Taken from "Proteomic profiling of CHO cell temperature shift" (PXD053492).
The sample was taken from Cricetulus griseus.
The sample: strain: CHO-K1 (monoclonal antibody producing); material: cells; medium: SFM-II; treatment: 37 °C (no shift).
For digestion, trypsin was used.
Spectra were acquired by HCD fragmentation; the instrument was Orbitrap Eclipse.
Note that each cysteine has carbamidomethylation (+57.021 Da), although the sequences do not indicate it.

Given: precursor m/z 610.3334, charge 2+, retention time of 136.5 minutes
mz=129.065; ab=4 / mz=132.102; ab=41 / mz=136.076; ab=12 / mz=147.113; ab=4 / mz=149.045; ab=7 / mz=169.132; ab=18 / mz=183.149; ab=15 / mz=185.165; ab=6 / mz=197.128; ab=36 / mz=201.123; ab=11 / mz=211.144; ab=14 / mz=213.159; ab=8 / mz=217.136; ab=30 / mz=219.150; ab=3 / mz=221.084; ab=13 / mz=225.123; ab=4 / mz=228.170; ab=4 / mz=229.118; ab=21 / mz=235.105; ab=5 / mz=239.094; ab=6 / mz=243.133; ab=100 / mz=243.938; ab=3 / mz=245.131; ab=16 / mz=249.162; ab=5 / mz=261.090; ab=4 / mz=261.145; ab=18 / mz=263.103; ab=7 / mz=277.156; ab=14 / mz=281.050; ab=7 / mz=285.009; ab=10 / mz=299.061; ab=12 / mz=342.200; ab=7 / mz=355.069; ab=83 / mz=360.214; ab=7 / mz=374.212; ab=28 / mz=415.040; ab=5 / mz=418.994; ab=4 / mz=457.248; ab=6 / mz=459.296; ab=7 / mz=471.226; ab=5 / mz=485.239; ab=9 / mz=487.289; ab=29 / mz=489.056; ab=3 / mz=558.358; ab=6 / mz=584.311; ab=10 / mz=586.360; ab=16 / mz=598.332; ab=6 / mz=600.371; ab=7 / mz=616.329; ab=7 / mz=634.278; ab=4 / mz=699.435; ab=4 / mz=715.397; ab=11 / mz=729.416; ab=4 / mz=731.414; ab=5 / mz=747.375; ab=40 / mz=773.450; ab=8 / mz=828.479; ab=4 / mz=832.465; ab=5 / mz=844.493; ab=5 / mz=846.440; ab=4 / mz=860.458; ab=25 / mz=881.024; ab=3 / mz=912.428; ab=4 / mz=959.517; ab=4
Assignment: LMEPIYLVEI 99%
Explained intensity: 46% | Bond coverage: 7 of 9 | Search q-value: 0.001 | Precursor neutral mass: 1218.652 Da | Stretches of unproven order: L1-M2, E3-P4
Peak assignments:
243.133,y2-H2O
132.102,y1
747.375,b6
217.136,a2
487.289,int PIYL
860.458,b7
261.145,y2
586.360,int PIYLV
245.131,b2
136.076,imm(Y)
715.397,int PIYLVE
584.311,b5
360.214,y3
342.200,y3-H2O
471.226,b4
832.465,a7
959.517,b8
828.479,y7-H2O